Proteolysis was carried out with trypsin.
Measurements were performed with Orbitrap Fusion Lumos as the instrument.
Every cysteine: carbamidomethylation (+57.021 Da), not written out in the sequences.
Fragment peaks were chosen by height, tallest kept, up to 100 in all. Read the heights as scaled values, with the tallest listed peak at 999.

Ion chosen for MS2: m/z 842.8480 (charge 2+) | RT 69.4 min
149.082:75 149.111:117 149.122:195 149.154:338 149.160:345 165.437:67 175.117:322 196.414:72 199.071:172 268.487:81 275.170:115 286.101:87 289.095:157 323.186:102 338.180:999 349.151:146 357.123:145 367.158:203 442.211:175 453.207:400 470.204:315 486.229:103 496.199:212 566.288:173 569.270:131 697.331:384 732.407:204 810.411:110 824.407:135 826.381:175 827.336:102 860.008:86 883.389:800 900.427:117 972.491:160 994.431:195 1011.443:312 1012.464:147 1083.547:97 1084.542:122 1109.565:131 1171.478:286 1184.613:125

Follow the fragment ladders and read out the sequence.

The precursor has m/z 842.8480 and charge 2+, which gives a neutral mass of 1683.681 Da.

y ladder from the C-terminus, baseline water + proton = 19.018:
y1 175.117: +156.099 = R
y2 338.180: +163.063 = Y
y3 453.207: +115.027 = D
y4 566.288: +113.081 = L/I
y5 697.331: +131.043 = M
y6 826.381: +129.050 = E
y7 883.389: +57.008 = G
y8 1011.443: +128.054 = Q
y9 1171.478: +160.035 = C(+57.02)
From the final y ion to the whole peptide (MH+): 513.21 = unidentified residues

From these steps alone: [gap 513.21]CQGEMLDYR. L stands for leucine or isoleucine, which have the same mass.

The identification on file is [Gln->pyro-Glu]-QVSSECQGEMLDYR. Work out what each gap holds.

513.21 Da is [Gln->pyro-Glu]-QVSSE, whose residues add up to 513.207.
Whole peptide: calculated 1683.687 Da, measured 1683.681.

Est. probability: 99%
Identified fragments: y1 (175.117) | y2 (338.180) | y3 (453.207) | y4 (566.288) | y5 (697.331) | y6 (826.381) | y7 (883.389) | y8 (1011.443) | y9 (1171.478) | y8-NH3 (994.431) | b4-H2O (367.158) | b5-H2O (496.199) | internal-CQ (289.095)